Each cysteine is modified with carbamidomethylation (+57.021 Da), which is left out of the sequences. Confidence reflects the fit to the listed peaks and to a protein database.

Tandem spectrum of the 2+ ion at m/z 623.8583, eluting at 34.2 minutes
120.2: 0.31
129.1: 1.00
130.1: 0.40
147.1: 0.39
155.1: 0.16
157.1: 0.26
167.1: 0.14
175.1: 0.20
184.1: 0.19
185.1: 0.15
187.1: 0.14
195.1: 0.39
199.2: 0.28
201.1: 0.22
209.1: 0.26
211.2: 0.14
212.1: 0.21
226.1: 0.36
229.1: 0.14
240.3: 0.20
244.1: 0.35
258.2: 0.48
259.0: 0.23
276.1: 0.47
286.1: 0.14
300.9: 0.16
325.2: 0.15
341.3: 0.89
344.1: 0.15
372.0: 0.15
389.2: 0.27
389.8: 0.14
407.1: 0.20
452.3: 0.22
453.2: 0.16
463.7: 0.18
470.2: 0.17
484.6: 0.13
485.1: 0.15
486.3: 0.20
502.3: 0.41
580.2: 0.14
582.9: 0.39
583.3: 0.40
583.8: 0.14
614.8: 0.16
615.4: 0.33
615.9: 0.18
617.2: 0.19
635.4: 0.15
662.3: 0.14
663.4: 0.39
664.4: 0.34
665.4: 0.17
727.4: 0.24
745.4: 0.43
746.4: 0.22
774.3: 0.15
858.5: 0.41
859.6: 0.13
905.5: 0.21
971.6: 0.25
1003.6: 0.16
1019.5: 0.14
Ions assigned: 129.1: y1-H2O; 147.1: y1; 258.2: b2-H2O or y2-H2O; 276.1: b2 or y2; 389.2: b3 or y3; 486.3: y8^2+ or b8^2+; 502.3: y4; 614.8: precursor-H2O^2+; 727.4: b6-H2O; 745.4: y6; 746.4: y6 13C; 858.5: y7; 859.6: y7 13C; 971.6: y8
Best match: QM(ox)IIKDILEK
Conf.: confident
Modifications: oxidation on M2; Error: +1.4 ppm; Intensity explained: 31%; Bond coverage: 5 of 9; Measured neutral mass: 1245.702 Da; Order not fixed by the main ion series: Q1-M2, K5-D6, I7-E9

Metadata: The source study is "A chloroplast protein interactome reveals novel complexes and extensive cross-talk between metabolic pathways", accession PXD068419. Species sampled: Chlamydomonas reinhardtii. The sample: material: cells; genotype: expressing Venus-3xFLAG-tagged chloroplast protein; treatment: anti-FLAG affinity purification; medium: TP medium, air bubbling, 150 umol photons m-2 s-1 light; extract: FLAG pull-down eluate, in-gel tryptic digest. Proteolytic enzyme: trypsin. Instrument used: Orbitrap Fusion Lumos. MS2 resolution: low (0.5 m/z tolerance).